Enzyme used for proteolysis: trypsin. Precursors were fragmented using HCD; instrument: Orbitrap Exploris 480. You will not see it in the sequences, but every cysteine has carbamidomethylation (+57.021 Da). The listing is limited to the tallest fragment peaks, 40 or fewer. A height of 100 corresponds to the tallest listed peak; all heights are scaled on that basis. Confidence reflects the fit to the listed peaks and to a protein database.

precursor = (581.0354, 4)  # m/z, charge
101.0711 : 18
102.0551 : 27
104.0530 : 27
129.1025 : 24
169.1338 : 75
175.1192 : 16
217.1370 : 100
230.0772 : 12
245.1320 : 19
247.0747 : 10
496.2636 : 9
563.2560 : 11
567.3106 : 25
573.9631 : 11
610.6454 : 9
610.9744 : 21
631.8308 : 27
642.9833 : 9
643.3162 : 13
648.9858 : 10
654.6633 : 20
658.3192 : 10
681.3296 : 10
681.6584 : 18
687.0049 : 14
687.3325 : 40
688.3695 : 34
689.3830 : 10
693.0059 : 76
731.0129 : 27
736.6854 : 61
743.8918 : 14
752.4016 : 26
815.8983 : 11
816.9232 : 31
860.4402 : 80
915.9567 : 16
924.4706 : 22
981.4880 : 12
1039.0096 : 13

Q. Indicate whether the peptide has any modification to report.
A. No, nothing to report.

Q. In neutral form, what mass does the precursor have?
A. 2320.112 Da, from (m/z − 1.00728) × 4.

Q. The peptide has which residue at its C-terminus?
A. Arginine (R).

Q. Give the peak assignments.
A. 175.1192: y1, 563.2560: y4, 567.3106: y9²⁺, 631.8308: y10²⁺, 688.3695: y11²⁺, 752.4016: y12²⁺, 816.9232: y13²⁺, 860.4402: y14²⁺, 573.9631: y14³⁺, 924.4706: y15²⁺, 981.4880: y16²⁺, 654.6633: y16³⁺, 1039.0096: y17²⁺, 693.0059: y17³⁺, 736.6854: y18³⁺, 245.1320: b2, 815.8983: b14²⁺, 743.8918: y12-NH3²⁺, 915.9567: y15-NH3²⁺, 217.1370: a2, 230.0772: int. DN, 247.0747: int. MD, 101.0711: Imm-Q, 102.0551: Imm-E, 104.0530: Imm-M

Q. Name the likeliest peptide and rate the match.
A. IMDNQSEQLEGKEKKQMER, probability 99%

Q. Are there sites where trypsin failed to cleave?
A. Yes: after K12, K14 and K15 (3 in all).

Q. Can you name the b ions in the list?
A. b2 and b14.

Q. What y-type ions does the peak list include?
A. y1, y4, y9, y10, y11, y12, y13, y14, y15, y16, y17 and y18.